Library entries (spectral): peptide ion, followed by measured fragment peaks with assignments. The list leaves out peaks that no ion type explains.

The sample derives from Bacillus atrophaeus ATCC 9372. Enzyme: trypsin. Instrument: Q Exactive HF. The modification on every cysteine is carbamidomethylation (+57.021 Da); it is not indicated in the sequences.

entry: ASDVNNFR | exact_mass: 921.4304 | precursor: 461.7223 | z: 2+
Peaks
72.081:515 "imm V" / 88.039:107 "imm D" / 131.081:692 "a2" / 141.066:128 "b2-H2O" / 159.076:467 "b2" /
175.118:285 "y1" / 256.093:382 "b3-H2O" / 274.102:304 "b3" / 322.187:133 "y2" / 436.228:244 "y3" /
533.240:103 "y4-NH3" / 550.273:1000 "y4" / 649.341:593 "y5" / 764.368:356 "y6"
Conf.: high

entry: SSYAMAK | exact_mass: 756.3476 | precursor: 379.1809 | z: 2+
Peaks
60.045:698 "a1" / 84.081:269 "imm K-NH3" / 104.053:205 "imm M" / 129.102:616 "y1-H2O" / 130.086:229 "y1-NH3" /
136.076:1000 "imm Y" / 147.076:825 "a2" / 147.112:494 "y1" / 175.071:427 "b2" / 203.087:115 "internal-AM" /
207.113:154 "internal-YA-CO" / 218.149:465 "y2" / 235.107:221 "internal-YA" / 320.121:118 "b3-H2O" / 322.138:130 "internal-SYA" /
349.190:371 "y3" / 420.227:420 "y4" / 583.290:221 "y5"
Conf.: high

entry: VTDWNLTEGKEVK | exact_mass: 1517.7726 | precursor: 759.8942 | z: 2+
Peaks
129.102:210 "y1-H2O" / 147.112:326 "y1" / 159.091:520 "imm W" / 173.128:380 "a2" / 183.112:132 "b2-H2O" /
201.123:320 "b2" / 246.180:294 "y2" / 274.117:210 "internal-DW-CO" / 298.138:334 "b3-H2O" / 301.129:159 "internal-WN" /
302.113:160 "internal-DW" / 316.149:313 "b3" / 560.335:213 "y5" / 602.315:163 "y10++" / 659.834:178 "y11++" /
689.384:291 "y6" / 790.430:1000 "y7" / 903.508:485 "y8" / 1017.555:743 "y9" / 1203.621:273 "y10" /
1318.637:337 "y11"
Conf.: high

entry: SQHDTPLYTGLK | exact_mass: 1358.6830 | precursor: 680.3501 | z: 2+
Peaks
110.071:728 "imm H" / 129.102:475 "y1-H2O" / 130.087:147 "y1-NH3" / 136.076:200 "imm Y" / 147.113:499 "y1" /
216.099:296 "b2" / 253.092:225 "internal-HD" / 260.195:198 "y2" / 317.220:190 "y3" / 335.146:225 "b3-H2O" /
353.156:251 "b3" / 418.263:172 "y4" / 468.182:263 "b4" / 563.795:213 "y10-H2O++" / 572.803:1000 "y10++" /
791.464:630 "y7" / 892.509:437 "y8" / 1007.540:443 "y9" / 1144.599:429 "y10"
Conf.: high